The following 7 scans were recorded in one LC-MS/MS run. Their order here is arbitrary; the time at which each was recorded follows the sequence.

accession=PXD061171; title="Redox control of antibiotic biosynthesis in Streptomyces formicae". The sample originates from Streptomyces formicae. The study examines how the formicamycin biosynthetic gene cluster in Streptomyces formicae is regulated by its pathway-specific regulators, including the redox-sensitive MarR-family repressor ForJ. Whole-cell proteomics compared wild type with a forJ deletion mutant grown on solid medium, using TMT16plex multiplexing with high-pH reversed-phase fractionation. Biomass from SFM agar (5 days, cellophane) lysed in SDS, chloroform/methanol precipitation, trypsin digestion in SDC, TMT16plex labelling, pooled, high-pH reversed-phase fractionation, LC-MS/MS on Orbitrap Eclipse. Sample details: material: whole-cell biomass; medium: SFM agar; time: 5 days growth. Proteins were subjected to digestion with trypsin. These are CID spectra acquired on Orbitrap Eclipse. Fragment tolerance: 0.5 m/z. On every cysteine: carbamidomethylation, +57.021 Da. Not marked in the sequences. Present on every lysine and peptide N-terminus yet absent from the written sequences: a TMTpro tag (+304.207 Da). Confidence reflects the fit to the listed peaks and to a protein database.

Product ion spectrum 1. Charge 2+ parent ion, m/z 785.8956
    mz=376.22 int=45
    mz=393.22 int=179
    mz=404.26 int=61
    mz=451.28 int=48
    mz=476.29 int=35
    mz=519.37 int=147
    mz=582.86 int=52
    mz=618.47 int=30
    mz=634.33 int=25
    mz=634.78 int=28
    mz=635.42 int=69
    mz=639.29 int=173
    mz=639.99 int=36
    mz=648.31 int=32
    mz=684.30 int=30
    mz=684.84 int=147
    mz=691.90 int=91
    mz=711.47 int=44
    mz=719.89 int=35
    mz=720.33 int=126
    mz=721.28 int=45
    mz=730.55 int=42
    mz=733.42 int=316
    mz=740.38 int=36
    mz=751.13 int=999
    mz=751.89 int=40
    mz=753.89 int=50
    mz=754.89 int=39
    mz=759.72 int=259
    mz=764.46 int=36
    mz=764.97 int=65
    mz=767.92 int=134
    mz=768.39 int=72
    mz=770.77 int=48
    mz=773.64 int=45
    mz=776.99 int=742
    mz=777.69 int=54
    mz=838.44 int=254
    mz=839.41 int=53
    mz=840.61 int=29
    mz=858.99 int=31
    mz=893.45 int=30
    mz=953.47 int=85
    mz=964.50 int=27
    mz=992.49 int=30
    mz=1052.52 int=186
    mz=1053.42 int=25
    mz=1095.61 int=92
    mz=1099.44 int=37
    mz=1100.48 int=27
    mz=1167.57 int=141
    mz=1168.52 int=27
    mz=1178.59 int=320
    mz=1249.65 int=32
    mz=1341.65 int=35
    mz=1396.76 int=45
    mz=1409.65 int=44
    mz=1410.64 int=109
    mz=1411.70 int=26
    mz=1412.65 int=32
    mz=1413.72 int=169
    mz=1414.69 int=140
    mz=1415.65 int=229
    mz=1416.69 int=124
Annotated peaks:
776.99 p-H2O²⁺
1178.59 b8
733.42 b4
838.44 y7
1052.52 y9
393.22 y3
519.37 b2
1167.57 y10
953.47 y8
404.26 b1
839.41 y7 M+1
1396.76 b10
1249.65 b9
992.49 b6
618.47 b3
893.45 b5
1168.52 y10 M+1
1053.42 y9 M+1
Matches:
#1 VDVDCVADAFR [99%]
RT: 78.3 min

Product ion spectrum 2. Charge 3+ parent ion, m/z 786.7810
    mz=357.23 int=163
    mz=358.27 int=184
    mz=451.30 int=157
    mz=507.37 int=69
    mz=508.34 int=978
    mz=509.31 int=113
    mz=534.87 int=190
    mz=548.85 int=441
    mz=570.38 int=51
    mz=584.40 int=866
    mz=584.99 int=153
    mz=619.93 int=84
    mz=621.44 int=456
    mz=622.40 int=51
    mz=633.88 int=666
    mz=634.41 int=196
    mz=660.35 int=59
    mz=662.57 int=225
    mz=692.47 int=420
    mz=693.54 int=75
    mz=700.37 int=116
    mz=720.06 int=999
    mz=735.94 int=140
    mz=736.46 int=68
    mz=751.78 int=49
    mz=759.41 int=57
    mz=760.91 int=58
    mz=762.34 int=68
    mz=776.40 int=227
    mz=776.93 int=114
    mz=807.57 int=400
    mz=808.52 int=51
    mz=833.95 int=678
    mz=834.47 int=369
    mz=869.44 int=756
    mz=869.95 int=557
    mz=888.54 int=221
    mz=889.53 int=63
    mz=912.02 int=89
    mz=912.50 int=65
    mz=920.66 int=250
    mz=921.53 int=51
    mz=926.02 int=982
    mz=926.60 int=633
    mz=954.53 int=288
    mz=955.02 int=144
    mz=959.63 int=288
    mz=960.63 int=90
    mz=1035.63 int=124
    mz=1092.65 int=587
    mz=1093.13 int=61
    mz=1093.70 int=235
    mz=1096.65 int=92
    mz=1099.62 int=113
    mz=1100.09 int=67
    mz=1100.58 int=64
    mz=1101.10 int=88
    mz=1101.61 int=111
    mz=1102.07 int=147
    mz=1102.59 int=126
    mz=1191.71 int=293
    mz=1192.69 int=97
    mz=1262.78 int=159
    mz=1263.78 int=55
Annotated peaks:
720.06 b11²⁺
926.02 b15²⁺
508.34 y2
584.40 b8²⁺
869.44 b14²⁺
833.95 b13²⁺
633.88 b9²⁺
1092.65 y8
621.44 y3
548.85 b7²⁺
692.47 y4
807.57 y5
1191.71 y9
954.53 b16²⁺ or y16-H2O²⁺
959.63 b6
920.66 y6
776.40 b12²⁺
662.57 b10²⁺
888.54 b5
1262.78 y10
451.30 y1
735.94 y12²⁺
1035.63 y7
700.37 y11²⁺
509.31 y2 M+1
1192.69 y9 M+1
1096.65 b7
960.63 b6 M+1
693.54 y4 M+1
889.53 b5 M+1
660.35 b3
759.41 b4
1263.78 y10 M+1
808.52 y5 M+1
921.53 y6 M+1
622.40 y3 M+1
Matches:
#1 QQVVEAHAVGDLDALGK [99%]
RT: 71.1 min

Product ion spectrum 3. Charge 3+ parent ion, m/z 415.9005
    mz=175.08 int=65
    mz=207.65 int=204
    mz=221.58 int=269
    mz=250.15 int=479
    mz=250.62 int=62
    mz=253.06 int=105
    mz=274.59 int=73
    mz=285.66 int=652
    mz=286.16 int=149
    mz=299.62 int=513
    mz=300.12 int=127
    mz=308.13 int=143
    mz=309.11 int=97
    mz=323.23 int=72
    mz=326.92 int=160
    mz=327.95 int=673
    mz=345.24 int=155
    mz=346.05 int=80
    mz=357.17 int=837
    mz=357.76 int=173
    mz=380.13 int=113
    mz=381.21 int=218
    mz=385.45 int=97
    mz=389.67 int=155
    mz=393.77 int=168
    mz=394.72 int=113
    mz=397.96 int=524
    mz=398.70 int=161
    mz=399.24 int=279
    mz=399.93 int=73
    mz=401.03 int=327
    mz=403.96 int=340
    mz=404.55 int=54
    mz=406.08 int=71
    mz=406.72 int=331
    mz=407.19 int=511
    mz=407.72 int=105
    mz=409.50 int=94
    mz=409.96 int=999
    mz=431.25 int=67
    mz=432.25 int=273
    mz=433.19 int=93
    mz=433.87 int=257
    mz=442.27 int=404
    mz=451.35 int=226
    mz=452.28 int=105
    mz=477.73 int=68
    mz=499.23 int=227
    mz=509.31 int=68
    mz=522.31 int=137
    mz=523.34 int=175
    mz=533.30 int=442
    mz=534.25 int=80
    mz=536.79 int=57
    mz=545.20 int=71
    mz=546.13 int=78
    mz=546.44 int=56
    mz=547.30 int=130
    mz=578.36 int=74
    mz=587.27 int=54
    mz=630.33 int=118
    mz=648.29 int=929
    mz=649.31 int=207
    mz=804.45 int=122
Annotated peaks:
409.96 p-H2O³⁺
648.29 y6
357.17 b4²⁺
299.62 b3²⁺
250.15 b2²⁺
533.30 y5
442.27 b1
432.25 y4
221.58 b1²⁺
499.23 b2
451.35 b6²⁺
649.31 y6 M+1
398.70 b5-H2O²⁺
345.24 y3
804.45 y8
630.33 y6-H2O
433.19 y4 M+1
534.25 y5 M+1
477.73 b7-H2O²⁺
175.08 y1
Matches:
#1 HGVDTSAVR [99%]
RT: 33.3 min

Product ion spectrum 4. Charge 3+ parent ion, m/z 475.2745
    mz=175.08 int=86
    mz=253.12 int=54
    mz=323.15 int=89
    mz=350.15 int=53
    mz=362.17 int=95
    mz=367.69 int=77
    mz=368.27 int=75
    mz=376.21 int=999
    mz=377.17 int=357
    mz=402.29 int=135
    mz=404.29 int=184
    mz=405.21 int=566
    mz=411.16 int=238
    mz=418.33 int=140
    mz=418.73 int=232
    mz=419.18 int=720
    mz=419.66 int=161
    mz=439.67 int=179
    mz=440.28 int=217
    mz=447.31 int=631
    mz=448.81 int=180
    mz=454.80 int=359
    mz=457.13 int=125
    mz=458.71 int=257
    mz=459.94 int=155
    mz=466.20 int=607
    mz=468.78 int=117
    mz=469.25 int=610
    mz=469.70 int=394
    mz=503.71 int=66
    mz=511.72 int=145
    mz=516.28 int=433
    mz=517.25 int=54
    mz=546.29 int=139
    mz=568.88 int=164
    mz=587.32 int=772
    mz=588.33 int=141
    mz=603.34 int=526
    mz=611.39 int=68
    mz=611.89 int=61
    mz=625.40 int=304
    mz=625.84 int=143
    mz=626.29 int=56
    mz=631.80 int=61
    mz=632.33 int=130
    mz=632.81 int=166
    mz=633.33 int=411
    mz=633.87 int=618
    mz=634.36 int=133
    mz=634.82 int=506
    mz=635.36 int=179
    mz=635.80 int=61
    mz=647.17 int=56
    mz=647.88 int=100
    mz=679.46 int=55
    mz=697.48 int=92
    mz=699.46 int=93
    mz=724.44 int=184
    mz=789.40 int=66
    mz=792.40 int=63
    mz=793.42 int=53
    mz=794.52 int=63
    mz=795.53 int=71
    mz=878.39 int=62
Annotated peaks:
587.32 y6
419.18 b6²⁺
447.31 a2
469.25 p-H2O³⁺
603.34 b4
516.28 y5
454.80 b7²⁺
625.40 b11²⁺
411.16 y8²⁺
724.44 y7
439.67 y9²⁺
568.88 b10²⁺
511.72 b8²⁺
588.33 y6 M+1
418.33 b1
546.29 b3
402.29 y4
175.08 y1
503.71 y11²⁺
878.39 y9
517.25 y5 M+1
Matches:
#1 LGAGPHANGGLR [99%]
RT: 44.7 min

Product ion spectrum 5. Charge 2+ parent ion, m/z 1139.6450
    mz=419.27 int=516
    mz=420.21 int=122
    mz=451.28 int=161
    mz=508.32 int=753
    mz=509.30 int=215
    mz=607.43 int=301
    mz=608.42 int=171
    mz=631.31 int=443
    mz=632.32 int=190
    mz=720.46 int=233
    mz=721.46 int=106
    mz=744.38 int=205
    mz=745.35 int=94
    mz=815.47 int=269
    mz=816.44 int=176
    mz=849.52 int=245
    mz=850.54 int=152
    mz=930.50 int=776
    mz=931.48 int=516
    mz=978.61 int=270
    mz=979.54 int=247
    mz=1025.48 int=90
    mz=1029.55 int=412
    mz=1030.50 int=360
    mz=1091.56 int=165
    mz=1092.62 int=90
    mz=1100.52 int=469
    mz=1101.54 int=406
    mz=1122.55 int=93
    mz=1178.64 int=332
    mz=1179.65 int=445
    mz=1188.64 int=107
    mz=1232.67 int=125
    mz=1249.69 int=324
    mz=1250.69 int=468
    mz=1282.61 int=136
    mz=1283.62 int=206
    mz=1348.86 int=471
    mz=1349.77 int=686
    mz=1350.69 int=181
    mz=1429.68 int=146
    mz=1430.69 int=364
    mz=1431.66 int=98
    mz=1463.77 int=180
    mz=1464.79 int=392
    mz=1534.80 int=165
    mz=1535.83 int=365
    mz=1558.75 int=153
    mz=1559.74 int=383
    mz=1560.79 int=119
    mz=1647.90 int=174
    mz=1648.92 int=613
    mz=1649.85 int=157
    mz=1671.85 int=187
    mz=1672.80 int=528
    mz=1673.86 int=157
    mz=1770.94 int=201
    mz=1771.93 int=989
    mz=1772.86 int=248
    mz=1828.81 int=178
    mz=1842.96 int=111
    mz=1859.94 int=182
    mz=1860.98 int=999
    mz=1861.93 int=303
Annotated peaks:
930.50 b6
508.32 y2
419.27 b1
931.48 b6 M+1
1348.86 y10
1100.52 b8
631.31 b3
1029.55 b7
1101.54 b8 M+1
1178.64 y8
1249.69 y9
607.43 y3
978.61 y6
815.47 b5
849.52 y5
720.46 y4
509.30 y2 M+1
1283.62 b10-NH3
744.38 b4
1770.94 b14
632.32 b3 M+1
1671.85 b13
1859.94 y15
1463.77 y11
816.44 b5 M+1
1647.90 y13
1091.56 y7
1534.80 y12
451.28 y1
1558.75 b12
850.54 y5 M+1
1429.68 b11
1282.61 b10-H2O
1232.67 y9-NH3
420.21 b1 M+1
1842.96 y15-NH3
721.46 y4 M+1
745.35 b4 M+1
1092.62 y7 M+1
Matches:
#1 NPDLADVASLEELVGK [99%]
RT: 98.1 min

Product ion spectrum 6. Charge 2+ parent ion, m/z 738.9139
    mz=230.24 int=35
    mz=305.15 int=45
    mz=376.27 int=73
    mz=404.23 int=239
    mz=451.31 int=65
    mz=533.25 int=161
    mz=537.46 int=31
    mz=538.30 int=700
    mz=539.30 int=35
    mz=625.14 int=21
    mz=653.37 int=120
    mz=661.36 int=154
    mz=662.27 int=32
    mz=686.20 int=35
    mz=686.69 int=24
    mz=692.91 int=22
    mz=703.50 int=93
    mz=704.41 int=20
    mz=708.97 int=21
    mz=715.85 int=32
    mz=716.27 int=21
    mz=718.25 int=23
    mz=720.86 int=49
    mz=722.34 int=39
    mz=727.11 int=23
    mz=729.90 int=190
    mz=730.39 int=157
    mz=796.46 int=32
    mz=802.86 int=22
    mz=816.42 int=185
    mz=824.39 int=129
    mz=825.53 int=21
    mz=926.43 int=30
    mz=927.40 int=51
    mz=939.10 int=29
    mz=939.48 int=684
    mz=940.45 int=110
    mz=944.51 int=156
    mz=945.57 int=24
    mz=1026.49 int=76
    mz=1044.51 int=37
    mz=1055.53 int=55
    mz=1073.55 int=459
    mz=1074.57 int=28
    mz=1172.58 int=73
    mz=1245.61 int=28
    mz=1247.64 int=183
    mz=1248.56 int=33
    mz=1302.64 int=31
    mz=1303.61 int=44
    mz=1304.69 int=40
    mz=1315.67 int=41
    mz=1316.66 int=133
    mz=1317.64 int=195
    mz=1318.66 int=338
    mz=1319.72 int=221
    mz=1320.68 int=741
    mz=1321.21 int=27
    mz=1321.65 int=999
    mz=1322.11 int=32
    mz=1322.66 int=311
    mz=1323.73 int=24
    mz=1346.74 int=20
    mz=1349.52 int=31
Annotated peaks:
538.30 y2
939.48 b5
1073.55 y6
404.23 b1
729.90 p-H2O²⁺
816.42 y4
533.25 b2
944.51 y5
661.36 b3
824.39 b4
653.37 y3
940.45 b5 M+1
1026.49 b6
376.27 a1
451.31 y1
1055.53 y6-H2O
927.40 y5-NH3
539.30 y2 M+1
796.46 a4
662.27 b3 M+1
926.43 y5-H2O
1074.57 y6 M+1
945.57 y5 M+1
825.53 b4 M+1
Matches:
#1 VEQYDSK [99%]
RT: 50.4 min

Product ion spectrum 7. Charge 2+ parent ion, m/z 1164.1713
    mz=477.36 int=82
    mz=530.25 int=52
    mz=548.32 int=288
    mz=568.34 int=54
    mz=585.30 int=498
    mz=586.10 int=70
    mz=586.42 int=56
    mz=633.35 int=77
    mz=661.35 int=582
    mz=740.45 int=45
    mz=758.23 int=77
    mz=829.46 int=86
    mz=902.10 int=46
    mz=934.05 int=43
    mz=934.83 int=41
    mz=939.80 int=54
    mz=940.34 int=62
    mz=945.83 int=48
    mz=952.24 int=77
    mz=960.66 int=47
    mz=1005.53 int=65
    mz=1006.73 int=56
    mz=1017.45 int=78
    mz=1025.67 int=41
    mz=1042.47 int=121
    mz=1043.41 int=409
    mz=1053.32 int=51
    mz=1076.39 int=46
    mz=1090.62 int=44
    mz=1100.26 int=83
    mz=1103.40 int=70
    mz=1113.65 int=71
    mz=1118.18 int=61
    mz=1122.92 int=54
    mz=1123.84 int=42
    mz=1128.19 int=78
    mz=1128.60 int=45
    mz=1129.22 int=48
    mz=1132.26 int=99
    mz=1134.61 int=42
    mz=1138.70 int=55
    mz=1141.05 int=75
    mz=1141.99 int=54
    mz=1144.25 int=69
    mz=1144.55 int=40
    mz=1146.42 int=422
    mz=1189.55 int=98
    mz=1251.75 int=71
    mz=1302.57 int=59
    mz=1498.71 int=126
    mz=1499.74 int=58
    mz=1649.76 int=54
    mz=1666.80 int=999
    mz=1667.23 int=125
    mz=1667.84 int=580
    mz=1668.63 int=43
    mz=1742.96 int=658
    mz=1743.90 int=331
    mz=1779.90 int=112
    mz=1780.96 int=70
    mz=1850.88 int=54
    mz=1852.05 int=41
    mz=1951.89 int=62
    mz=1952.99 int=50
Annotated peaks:
1666.80 y16
1742.96 b15
661.35 b4
585.30 y5
1743.90 b15 M+1
548.32 b3
1498.71 y14
1779.90 y17
1189.55 y11
829.46 b6
477.36 b2
633.35 a4
1251.75 b10
1780.96 y17 M+1
1005.53 y9
1302.57 y12
1499.74 y14 M+1
1138.70 b9
568.34 y5-NH3
1649.76 y16-NH3
1850.88 y18
530.25 b3-H2O
1076.39 y10
740.45 b5-H2O
1852.05 y18 M+1
1025.67 b8
Matches:
#1 ATALPAPVLLASAFDPELAR [99%]
RT: 108.4 min